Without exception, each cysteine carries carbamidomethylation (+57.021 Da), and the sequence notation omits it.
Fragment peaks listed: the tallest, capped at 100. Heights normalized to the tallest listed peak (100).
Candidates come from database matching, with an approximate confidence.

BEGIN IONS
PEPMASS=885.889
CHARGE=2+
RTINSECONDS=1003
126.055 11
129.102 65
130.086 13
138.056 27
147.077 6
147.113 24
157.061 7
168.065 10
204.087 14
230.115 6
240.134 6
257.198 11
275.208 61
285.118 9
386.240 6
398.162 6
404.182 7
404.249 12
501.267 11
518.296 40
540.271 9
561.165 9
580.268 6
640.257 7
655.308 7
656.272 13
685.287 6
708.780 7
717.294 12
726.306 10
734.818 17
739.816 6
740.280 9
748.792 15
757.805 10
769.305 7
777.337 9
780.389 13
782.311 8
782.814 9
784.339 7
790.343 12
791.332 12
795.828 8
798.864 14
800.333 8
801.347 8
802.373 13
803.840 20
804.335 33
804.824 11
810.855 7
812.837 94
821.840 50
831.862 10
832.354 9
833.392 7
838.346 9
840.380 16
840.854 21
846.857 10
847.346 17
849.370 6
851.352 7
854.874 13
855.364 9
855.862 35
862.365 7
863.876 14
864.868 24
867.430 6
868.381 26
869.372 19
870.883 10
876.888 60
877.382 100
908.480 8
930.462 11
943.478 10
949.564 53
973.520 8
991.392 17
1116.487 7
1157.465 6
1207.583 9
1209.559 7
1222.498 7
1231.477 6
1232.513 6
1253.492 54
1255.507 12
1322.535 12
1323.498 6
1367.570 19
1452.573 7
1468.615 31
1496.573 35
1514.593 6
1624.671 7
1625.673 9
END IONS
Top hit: SSQTCNYKFDNEKK with a sodium ion in place of a proton (+21.982 Da) (unlocalised)
Match confidence: good
Measured neutral mass: 1769.763 Da
Marked peaks:
ion	m/z
y1-H2O	129.10
y1-NH3	130.09
a2	147.08
y1	147.11
b2-H2O	157.06
QT internal	230.12
y2-H2O	257.20
y2	275.21
b3-H2O	285.12
y3-H2O	386.24
b4	404.18
y3	404.25
y4-NH3	501.27
y4	518.30
y5	655.31
y11-NH3(2+)	726.31
y11(2+)	734.82
b12-NH3(2+)	740.28
b12(2+)	748.79
y12-NH3(2+)	790.34
y12(2+)	798.86
y6	802.37
b13-H2O(2+)	803.84
b13-NH3(2+)	804.34
b13(2+)	812.84
parent-H2O(2+)	876.89
parent-NH3(2+)	877.38
y7	930.46
b9	1116.49
y9	1207.58
b10	1253.49
b12	1496.57
b13	1624.67
b13 13C	1625.67

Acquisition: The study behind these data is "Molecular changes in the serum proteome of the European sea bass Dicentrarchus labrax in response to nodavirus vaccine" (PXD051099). The sample originates from Dicentrarchus labrax. The sample: material: blood serum. The proteins were cleaved with trypsin. Instrument: Orbitrap Exploris 480.